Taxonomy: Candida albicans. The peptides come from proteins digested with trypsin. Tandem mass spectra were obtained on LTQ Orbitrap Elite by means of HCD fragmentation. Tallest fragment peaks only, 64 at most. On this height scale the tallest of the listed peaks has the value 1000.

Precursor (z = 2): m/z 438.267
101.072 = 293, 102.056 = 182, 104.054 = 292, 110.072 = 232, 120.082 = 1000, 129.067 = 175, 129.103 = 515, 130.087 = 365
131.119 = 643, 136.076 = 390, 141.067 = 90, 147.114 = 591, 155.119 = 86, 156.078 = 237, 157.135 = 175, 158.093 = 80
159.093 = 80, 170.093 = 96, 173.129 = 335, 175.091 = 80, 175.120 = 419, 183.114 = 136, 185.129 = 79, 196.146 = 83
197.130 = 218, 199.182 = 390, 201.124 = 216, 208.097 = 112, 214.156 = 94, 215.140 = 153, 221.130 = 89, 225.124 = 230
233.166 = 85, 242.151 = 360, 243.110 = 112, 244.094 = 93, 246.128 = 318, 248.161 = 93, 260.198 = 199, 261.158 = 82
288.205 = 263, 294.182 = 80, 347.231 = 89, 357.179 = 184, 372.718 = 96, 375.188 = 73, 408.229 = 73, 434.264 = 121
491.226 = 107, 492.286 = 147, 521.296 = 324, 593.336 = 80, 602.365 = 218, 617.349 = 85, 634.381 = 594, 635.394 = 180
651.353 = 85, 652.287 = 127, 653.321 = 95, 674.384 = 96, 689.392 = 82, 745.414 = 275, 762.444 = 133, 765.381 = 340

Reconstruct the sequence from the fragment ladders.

The uncharged mass of the precursor at m/z 438.267 (2+) is 874.519 Da.

y fragments, read from the C-terminus, starting with one water and one proton (19.018):
y1 147.114: +128.096 = K
y2 260.198: +113.084 = L/I
y3 347.231: +87.033 = S
y4 434.264: +87.033 = S
y5 521.296: +87.032 = S
y6 634.381: +113.085 = L/I
y7 762.444: +128.063 = Q
Whole peptide (MH+) minus the last y ion: 113.08 = L/I

The matched peptide is LQLSSSIK, calculated mass 874.512 Da. These steps cannot tell L from I.

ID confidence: high
Assignments: 147.114 (y1); 260.198 (y2); 347.231 (y3); 434.264 (y4); 521.296 (y5); 634.381 (y6); 762.444 (y7); 242.151 (b2); 129.103 (y1-H2O); 130.087 (y1-NH3); 617.349 (y6-NH3); 745.414 (y7-NH3); 372.718 (y7-H2O^2); 225.124 (b2-NH3); 214.156 (a2); 375.188 (LSSS internal); 101.072 (imm(Q))